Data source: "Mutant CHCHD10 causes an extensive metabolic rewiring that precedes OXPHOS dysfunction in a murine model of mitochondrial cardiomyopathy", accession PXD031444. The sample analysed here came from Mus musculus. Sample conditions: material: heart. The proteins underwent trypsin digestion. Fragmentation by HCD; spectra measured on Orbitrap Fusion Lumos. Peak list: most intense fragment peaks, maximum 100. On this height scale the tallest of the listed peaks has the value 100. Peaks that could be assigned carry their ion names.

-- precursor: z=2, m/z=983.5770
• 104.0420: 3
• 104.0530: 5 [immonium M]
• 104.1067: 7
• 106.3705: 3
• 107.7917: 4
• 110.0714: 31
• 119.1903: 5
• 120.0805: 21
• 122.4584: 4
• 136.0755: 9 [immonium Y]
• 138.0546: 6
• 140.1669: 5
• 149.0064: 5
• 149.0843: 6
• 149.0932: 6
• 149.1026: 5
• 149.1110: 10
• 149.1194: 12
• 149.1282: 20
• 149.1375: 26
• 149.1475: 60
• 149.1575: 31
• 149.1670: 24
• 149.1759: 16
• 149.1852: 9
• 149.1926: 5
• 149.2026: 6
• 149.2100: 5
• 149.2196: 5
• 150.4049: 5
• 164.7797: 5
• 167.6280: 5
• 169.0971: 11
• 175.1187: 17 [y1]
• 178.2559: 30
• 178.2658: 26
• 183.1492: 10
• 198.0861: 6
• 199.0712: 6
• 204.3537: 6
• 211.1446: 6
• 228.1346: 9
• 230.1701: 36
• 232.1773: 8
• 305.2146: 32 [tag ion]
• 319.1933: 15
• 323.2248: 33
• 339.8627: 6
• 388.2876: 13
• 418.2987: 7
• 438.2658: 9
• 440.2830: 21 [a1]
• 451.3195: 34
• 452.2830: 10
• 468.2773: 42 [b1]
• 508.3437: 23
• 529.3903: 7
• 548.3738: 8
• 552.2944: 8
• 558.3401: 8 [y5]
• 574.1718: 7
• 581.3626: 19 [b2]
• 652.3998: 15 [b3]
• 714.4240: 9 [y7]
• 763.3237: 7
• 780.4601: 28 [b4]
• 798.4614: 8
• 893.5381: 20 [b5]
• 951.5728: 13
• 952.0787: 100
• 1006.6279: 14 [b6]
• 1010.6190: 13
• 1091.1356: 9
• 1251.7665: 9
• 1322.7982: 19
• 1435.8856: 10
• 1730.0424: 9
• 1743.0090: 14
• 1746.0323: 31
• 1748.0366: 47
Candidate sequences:
#1 [TMTpro]-YLAQIIVM[Oxidation]GVQVVGR [0.99]
Mods: a TMTpro tag on the N-terminus and oxidation on M8
Elemental formula: C83[13C]7H153N21[15N]2O23S
Calculated mass: 1965.1406 Da
Error: -0.6 ppm
Protein: Mitochondrial import inner membrane translocase subunit TIM16 (Pam16, Q9CQV1)
Neutral mass: 1965.139 Da
Order not fixed by the main ion series: V7-M8, G9-V10, Q11-G14